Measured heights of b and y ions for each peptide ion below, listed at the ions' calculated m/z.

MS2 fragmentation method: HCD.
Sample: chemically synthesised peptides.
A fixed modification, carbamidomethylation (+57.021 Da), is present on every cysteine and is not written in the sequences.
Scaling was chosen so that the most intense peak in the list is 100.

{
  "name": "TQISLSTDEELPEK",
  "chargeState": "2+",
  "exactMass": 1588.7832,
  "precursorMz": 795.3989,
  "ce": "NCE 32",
  "msms": {"147.113": [19, "y1"], "230.114": [100, "b2"], "343.198": [14, "b3"], "373.208": [55, "y3"], "430.230": [3, "b4"], "486.292": [16, "y4"], "543.314": [3, "b5"], "615.335": [4, "y5"], "624.304": [3, "y11^2"], "859.404": [4, "y7"], "960.452": [11, "y8"], "1047.484": [27, "y9"], "1160.568": [14, "y10"], "1247.600": [31, "y11"], "1360.684": [23, "y12"]}
}

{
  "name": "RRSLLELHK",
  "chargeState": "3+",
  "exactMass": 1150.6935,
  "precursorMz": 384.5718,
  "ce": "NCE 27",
  "msms": {"147.113": [33, "y1"], "157.108": [3, "b2^2"], "200.624": [2, "b3^2"], "284.172": [5, "y2"], "313.708": [3, "b5^2"], "378.230": [70, "b6^2"], "397.256": [4, "y3"], "434.772": [51, "b7^2"], "503.301": [100, "b8^2"], "526.298": [4, "y4"], "639.382": [2, "y5"], "755.452": [7, "b6"], "868.536": [15, "b7"]}
}

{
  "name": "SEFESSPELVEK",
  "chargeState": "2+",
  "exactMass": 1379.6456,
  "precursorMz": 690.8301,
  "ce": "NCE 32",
  "msms": {"147.113": [7, "y1"], "217.082": [88, "b2"], "276.155": [14, "y2"], "357.705": [3, "y6^2"], "364.150": [26, "b3"], "375.224": [16, "y3"], "488.308": [16, "y4"], "493.193": [6, "b4"], "617.350": [3, "y5"], "714.403": [62, "y6"], "801.435": [34, "y7"], "888.467": [100, "y8"], "1017.510": [45, "y9"], "1164.578": [42, "y10"]}
}

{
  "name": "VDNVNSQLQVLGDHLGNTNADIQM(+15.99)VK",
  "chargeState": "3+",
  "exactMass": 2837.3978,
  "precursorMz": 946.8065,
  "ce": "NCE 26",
  "msms": {"215.103": [9, "b2"], "329.146": [37, "b3"], "393.217": [2, "y3"], "428.214": [13, "b4"], "521.275": [4, "y4"], "542.257": [4, "b5"], "629.289": [1, "b6"], "634.359": [6, "y5"], "728.864": [5, "y13^2"], "749.386": [2, "y6"], "757.348": [1, "b7"], "814.888": [16, "y15^2"], "820.423": [1, "y7"], "870.432": [6, "b8"], "871.431": [16, "y16^2"], "920.965": [10, "y17^2"], "984.994": [12, "y18^2"], "1035.514": [3, "y9"], "1041.536": [17, "y19^2"], "1097.559": [10, "b10"], "1105.565": [8, "y20^2"], "1149.081": [19, "y21^2"], "1206.103": [30, "y22^2"], "1206.578": [100, "y11"], "1255.637": [4, "y23^2"], "1319.662": [2, "y12"]}
}

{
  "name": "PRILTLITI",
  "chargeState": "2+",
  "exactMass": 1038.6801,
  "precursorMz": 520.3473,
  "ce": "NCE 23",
  "msms": {"132.102": [12, "y1"], "233.150": [75, "y2"], "346.234": [4, "y3"], "347.734": [6, "b6^2"], "404.276": [14, "b7^2"], "454.800": [44, "b8^2"], "480.329": [3, "b4"], "581.377": [4, "b5"], "694.461": [37, "b6"], "807.545": [100, "b7"], "908.593": [19, "b8"]}
}

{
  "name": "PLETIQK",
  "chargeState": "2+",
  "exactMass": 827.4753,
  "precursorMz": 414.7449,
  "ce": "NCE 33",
  "msms": {"147.113": [65, "y1"], "211.144": [90, "b2"], "275.171": [93, "y2"], "340.187": [72, "b3"], "388.255": [42, "y3"], "441.234": [83, "b4"], "489.303": [62, "y4"], "554.318": [8, "b5"], "618.346": [99, "y5"], "731.430": [100, "y6"]}
}

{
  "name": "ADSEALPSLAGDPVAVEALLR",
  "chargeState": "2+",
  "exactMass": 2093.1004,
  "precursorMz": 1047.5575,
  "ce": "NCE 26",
  "msms": {"175.119": [2, "y1"], "274.103": [1, "b3"], "288.203": [3, "y2"], "401.287": [2, "y3"], "403.146": [8, "b4"], "472.324": [4, "y4"], "474.183": [24, "b5"], "587.267": [31, "b6"], "601.367": [6, "y5"], "684.320": [2, "b7"], "700.435": [2, "y6"], "754.428": [43, "y15^2"], "771.352": [2, "b8"], "810.970": [11, "y16^2"], "884.436": [5, "b9"], "955.473": [5, "b10"], "967.594": [33, "y9"], "1012.495": [2, "b11"], "1082.620": [4, "y10"], "1139.642": [30, "y11"], "1210.679": [25, "y12"], "1323.763": [5, "y13"], "1410.795": [5, "y14"], "1507.848": [100, "y15"], "1620.932": [4, "y16"]}
}